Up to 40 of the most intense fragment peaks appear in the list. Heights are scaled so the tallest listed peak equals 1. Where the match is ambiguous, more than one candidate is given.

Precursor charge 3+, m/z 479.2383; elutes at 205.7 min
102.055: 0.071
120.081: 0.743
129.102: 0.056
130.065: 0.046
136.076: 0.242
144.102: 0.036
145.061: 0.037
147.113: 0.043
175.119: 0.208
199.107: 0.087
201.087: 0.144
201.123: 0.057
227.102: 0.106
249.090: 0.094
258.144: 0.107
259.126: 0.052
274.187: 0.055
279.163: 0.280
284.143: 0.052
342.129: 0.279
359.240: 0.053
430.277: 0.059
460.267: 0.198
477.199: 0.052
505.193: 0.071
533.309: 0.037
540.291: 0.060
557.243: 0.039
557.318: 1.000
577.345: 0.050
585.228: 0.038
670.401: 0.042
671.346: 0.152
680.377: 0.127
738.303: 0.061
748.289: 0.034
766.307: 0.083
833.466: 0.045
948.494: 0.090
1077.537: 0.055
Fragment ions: 102.055 [immonium E], 120.081 [immonium F], 136.076 [immonium Y], 175.119 [y(1)], 199.107 [int(PE-CO)], 227.102 [int(PE)], 274.187 [y(2)], 279.163 [y(4)++], 284.143 [int(PW)], 342.129 [int(PED)], 460.267 [y(3)], 505.193 [int(PEDY)], 540.291 [y(4)-NH3], 557.318 [y(4)], 585.228 [b(6)-H2O], 670.401 [y(5)], 738.303 [a(7)], 748.289 [b(7)-H2O], 766.307 [b(7)], 833.466 [y(6)], 948.494 [y(7)], 1077.537 [y(8)]
Sequence: GGFPEDYLPWVR (confident, 99%)
Precursor error: -0.1 ppm
Explained intensity: 76%
Cleavages seen: 8 of 11
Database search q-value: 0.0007
Neutral mass: 1434.693 Da

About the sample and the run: Cleaved with trypsin. Spectra from Q Exactive, fragmentation method HCD.